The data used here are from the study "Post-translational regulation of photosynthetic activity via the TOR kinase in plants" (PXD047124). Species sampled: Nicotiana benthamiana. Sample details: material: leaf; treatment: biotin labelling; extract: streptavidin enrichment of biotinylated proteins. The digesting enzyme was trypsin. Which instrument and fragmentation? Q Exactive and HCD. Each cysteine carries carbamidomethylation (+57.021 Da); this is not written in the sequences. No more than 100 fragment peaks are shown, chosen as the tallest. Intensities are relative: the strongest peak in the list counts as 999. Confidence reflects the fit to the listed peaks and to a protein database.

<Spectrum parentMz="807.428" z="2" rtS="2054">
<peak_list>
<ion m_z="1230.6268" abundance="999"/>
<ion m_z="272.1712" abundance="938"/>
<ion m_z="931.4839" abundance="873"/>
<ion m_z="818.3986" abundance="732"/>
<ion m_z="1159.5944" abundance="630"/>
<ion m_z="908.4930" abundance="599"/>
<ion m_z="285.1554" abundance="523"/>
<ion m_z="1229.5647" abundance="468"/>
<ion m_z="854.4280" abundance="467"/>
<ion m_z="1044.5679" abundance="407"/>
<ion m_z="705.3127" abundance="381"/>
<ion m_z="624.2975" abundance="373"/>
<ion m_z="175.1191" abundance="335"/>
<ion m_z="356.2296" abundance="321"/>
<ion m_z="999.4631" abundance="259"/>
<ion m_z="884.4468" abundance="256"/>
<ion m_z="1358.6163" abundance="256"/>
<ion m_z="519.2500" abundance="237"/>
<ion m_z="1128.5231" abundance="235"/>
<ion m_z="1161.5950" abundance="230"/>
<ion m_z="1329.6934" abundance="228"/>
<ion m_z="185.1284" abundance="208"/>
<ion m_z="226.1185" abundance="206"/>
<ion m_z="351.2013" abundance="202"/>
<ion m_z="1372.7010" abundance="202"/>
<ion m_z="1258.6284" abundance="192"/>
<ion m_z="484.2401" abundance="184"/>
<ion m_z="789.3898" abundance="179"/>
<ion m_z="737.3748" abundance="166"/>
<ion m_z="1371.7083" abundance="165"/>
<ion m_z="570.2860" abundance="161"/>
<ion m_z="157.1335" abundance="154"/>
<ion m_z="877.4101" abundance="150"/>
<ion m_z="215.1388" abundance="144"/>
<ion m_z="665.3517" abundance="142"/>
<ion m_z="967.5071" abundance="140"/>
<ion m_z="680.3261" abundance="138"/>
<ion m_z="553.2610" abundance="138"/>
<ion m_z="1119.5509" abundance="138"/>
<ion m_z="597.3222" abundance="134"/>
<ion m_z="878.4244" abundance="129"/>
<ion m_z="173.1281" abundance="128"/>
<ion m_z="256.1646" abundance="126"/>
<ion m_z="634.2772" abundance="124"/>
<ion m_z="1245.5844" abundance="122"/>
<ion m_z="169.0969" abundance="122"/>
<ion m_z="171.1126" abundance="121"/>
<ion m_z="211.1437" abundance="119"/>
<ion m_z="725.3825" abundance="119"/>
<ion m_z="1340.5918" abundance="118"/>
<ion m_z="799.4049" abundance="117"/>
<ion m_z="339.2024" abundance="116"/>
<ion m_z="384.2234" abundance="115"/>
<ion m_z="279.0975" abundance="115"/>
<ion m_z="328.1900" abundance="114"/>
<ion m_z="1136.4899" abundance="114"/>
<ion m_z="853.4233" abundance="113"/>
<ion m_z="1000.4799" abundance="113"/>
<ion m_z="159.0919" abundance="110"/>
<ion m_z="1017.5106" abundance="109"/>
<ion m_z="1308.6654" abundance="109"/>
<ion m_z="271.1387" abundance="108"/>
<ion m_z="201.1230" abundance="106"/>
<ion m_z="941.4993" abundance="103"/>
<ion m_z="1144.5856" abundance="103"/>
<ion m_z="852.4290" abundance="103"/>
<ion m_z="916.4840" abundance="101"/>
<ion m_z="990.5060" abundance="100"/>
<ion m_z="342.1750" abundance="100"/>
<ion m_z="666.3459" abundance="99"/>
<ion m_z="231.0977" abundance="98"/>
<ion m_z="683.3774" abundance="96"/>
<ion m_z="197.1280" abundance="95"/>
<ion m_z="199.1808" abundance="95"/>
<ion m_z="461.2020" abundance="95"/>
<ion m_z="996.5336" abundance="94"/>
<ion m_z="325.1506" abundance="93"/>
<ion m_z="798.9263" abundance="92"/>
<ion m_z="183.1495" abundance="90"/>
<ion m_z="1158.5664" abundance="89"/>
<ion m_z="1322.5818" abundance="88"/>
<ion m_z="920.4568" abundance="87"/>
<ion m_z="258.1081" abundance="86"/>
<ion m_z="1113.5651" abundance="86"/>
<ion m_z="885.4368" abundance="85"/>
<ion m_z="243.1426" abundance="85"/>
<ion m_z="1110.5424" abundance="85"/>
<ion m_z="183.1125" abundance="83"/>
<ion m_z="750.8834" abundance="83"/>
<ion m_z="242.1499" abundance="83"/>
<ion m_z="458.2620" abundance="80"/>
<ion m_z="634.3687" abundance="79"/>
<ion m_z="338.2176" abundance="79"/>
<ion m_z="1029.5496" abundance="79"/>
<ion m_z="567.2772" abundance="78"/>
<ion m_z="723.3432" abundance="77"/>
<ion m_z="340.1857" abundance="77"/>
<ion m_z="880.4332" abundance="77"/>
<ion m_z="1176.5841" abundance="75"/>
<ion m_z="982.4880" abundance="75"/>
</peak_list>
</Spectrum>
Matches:
1. IGNVADIIIADQSER, probability 0.99
PTMs: none; Share of listed intensity explained: 37%; Cleavages seen: 12 of 14; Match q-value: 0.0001; Precursor neutral mass: 1612.841 Da
Annotation: 171.1126 b2, 175.1191 y1, 271.1387 GNV internal, 285.1554 b3, 342.1750 GNVA internal, 356.2296 a4, 384.2234 b4, 519.2500 y4, 553.2610 b6-NH3, 570.2860 b6, 634.2772 y5, 665.3517 y12²⁺, 666.3459 b7-NH3, 683.3774 b7, 705.3127 y6, 750.8834 y14²⁺, 818.3986 y7, 931.4839 y8, 1044.5679 y9, 1159.5944 y10, 1230.6268 y11, 1329.6934 y12